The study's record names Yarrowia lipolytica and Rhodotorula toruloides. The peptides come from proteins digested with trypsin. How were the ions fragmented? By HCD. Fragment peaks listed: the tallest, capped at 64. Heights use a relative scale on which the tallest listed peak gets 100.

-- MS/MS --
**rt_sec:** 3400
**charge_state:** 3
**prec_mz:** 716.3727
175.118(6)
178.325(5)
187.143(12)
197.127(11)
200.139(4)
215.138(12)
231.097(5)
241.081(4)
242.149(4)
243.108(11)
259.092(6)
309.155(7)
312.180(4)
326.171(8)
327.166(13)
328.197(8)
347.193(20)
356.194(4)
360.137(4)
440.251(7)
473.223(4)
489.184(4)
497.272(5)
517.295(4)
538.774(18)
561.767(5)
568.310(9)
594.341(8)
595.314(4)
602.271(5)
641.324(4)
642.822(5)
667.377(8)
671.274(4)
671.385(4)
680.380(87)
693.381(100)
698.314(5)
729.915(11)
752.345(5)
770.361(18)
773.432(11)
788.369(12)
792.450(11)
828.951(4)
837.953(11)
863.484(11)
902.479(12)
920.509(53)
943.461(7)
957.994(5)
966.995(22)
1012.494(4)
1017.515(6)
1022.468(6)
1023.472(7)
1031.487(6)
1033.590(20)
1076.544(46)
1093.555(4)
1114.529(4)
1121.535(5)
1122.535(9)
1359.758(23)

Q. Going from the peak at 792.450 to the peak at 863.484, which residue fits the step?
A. The residue mass of alanine (A) is 71.037, which matches the gap of 71.034.

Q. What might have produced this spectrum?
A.
1. LTEEESVPTQLGAVPNGLHR, 99%

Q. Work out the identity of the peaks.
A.
175.118 → y1
187.143 → a2
197.127 → b2-H2O
215.138 → b2
231.097 → internal TE
241.081 → internal EE-H2O
242.149 → internal QL
259.092 → internal EE
309.155 → internal PTQ-H2O
312.180 → y2
326.171 → b3-H2O
327.166 → internal PTQ
347.193 → y6^2+
440.251 → internal PTQL
473.223 → b4
489.184 → internal TEEE
497.272 → internal PTQLG
517.295 → y10^2+
568.310 → internal PTQLGA
602.271 → b5
671.385 → y13-H2O^2+
680.380 → y13^2+
693.381 → y6
729.915 → y14^2+
770.361 → b7-H2O
773.432 → y15^2+
788.369 → b7
792.450 → y7
828.951 → y16-H2O^2+
837.953 → y16^2+
863.484 → y8
902.479 → y17^2+
920.509 → y9
957.994 → y18-H2O^2+
966.995 → y18^2+
1017.515 → y19^2+
1033.590 → y10
1114.529 → b10
1359.758 → y13

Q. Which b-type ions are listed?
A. b2, b4, b5, b7 and b10.

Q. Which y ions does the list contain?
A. y1, y2, y6, y7, y8, y9, y10, y13, y14, y15, y16, y17, y18 and y19.

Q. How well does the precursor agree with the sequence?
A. The expected m/z is 716.3746, making the error -2.6 ppm.